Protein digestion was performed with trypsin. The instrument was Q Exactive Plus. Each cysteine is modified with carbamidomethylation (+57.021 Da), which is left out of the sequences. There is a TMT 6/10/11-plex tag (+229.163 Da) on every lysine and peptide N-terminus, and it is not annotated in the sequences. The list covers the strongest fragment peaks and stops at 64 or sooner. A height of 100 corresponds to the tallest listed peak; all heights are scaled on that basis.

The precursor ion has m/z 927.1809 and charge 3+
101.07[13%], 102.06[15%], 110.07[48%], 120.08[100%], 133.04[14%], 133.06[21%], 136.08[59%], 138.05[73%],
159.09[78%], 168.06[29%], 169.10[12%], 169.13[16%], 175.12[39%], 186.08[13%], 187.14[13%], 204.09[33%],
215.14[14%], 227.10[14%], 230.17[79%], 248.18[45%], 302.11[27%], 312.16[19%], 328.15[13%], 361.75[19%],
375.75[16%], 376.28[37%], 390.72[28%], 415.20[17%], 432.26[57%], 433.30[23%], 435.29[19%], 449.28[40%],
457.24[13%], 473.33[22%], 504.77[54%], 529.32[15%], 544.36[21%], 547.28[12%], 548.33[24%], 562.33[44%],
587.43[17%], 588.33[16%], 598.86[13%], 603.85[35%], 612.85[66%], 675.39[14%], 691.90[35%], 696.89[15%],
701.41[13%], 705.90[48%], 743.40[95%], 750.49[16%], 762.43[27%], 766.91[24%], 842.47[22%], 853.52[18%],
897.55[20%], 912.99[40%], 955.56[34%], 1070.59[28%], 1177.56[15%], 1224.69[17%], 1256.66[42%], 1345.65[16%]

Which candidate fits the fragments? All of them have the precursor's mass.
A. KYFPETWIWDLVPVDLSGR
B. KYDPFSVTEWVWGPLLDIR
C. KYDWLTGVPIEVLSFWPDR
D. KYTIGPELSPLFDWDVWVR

Answer: A
Matched b and y ion counts: 19 for A, 4 for B, 4 for C and 5 for D.

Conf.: 99%
Fragment annotation: 102.06 imm(E), 120.08 imm(F), 136.08 imm(Y), 159.09 imm(W), 175.12 y1, 227.10 PE internal, 230.17 cleaved tag, 302.11 WD internal, 312.16 PVD internal, 328.15 PET internal, 375.75 b2^2, 415.20 IWD internal, 432.26 y4, 449.28 b3^2, 547.28 y5, 562.33 b5^2, 587.43 b1, 603.85 b6-H2O^2, 612.85 b6^2, 696.89 b7-H2O^2, 705.90 b7^2, 743.40 y7, 750.49 b2, 762.43 b8^2, 842.47 y8, 897.55 b3, 912.99 b10^2, 955.56 y9, 1070.59 y10, 1224.69 b6, 1256.66 y11